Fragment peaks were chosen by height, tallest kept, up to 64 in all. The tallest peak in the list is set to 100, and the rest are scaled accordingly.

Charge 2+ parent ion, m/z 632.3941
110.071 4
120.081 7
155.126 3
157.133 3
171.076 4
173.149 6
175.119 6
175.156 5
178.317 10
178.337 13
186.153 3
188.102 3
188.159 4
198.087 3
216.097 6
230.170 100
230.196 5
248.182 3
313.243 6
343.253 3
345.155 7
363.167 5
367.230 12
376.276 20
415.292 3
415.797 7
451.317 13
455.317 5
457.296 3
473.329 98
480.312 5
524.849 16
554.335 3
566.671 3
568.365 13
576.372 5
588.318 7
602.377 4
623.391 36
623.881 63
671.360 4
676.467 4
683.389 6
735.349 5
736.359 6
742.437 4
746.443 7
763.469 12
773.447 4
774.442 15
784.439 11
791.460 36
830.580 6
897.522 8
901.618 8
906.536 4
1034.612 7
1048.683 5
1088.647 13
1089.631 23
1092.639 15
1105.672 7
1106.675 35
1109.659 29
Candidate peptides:
1) QSFAK(tmt)PK(tmt), probability 99%
Calculated mass: 1262.7753 Da; Explained intensity: 61%; Cleavages seen: 6 of 6; Protein match: Twinfilin-1 (TWF1, Q12792); Protein's organism: Homo sapiens; Observed mass: 1262.774 Da; Order not shown by the fragments: none
Annotated peaks: 376.28 y1, 473.33 y2, 830.58 y3, 901.62 y4, 451.32 y4²⁺, 1048.68 y5, 524.85 y5²⁺, 568.37 y6²⁺, 216.10 b2, 363.17 b3, 791.46 b5, 455.32 y2-H2O, 198.09 b2-H2O, 345.16 b3-H2O, 773.45 b5-H2O, 774.44 b5-NH3, 188.10 a2, 763.47 a5, 623.39 precursor-H2O²⁺, 623.88 precursor-NH3²⁺, 576.37 int FAK(tmt), 120.08 imm F, 230.17 intact tag

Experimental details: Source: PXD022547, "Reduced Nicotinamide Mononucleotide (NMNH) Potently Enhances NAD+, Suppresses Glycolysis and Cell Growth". This sample is of Homo sapiens origin. Experimental condition: material: cultured cells. The digesting enzyme was trypsin. Acquisition details: instrument Orbitrap Fusion Lumos, fragmentation HCD.